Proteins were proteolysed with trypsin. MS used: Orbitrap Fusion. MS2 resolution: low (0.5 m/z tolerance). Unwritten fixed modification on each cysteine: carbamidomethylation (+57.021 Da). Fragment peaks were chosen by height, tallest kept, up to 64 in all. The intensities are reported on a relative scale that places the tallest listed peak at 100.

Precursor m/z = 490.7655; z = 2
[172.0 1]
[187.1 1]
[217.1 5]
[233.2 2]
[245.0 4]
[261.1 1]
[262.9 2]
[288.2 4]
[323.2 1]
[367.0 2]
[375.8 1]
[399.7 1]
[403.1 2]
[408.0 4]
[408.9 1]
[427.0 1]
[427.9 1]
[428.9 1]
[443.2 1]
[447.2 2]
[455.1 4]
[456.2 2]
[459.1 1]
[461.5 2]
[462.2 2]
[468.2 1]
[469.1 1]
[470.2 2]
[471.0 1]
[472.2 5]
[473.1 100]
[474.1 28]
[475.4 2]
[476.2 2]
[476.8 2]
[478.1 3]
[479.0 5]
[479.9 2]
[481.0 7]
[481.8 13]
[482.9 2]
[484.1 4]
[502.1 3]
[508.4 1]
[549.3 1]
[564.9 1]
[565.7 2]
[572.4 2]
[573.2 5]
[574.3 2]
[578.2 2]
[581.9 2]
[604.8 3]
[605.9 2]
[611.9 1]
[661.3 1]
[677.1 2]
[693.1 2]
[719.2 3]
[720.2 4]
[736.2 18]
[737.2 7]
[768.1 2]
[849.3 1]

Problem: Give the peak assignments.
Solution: 403.1 y3 +DIR | 502.1 y4 +V | 573.2 y5 +A | 736.2 y6 +Y | 245.0 b2 +ML | 408.0 b3 +Y | 479.0 b4 +A | 578.2 b5 +V | 693.1 b6 +D | 484.1 y4-H2O | 719.2 y6-NH3 | 481.8 parent-H2O^2 | 408.9 b3 13C | 479.9 b4 13C | 574.3 y5 13C | 737.2 y6 13C

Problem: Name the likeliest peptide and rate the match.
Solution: MLYAVDIR
How sure: firm

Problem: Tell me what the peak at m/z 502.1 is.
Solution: m/z 502.1 corresponds to y4, i.e. the last 4 residues (VDIR), charge 1+.

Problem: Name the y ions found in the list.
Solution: y3, y4, y5 and y6.

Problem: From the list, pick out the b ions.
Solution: b2, b3, b4, b5 and b6.

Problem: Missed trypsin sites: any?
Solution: Zero missed sites.